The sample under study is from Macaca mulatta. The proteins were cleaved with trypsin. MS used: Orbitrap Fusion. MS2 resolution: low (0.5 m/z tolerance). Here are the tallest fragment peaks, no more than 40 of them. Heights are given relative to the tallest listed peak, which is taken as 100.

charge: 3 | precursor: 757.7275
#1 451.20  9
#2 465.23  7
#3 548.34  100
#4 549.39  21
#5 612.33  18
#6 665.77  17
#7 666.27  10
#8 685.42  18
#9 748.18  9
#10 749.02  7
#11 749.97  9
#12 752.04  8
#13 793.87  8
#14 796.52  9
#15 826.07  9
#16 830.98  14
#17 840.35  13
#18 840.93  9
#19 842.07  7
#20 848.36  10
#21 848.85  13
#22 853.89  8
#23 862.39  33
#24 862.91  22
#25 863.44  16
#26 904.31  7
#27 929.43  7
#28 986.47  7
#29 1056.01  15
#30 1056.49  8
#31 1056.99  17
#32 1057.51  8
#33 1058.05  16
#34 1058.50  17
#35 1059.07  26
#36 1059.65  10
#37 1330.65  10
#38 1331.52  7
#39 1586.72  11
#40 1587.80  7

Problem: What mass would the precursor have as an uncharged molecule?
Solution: Subtract 1.00728 from the m/z and multiply the result by 3: 2270.161 Da.

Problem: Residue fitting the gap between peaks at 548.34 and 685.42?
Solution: The gap amounts to 137.08; the matching residue is histidine (H) at residue mass 137.06.

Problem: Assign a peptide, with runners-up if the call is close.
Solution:
#1 [+304.2071]-C[+57.0215]FPGYGMNVQQHPK[+304.2071] | 0.99

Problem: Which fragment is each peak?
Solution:
y1 451.20
y2 548.34
y3 685.42
y13^2+ 904.31
b1 465.23
b2 612.33
b5 929.43
b6 986.47
b9 1330.65
b9^2+ 665.77
b11 1586.72
b11^2+ 793.87
b12^2+ 862.39
y4-17 796.52
b12-17^2+ or b12-18^2+ 853.89
precursor-18^3+ 752.04
y2 M+1 549.39
b9 M+1 1331.52
b11 M+1 1587.80

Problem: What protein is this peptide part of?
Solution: Zona pellucida binding protein (ZPBP, A0A5F7Z7R6), residues 321 to 334.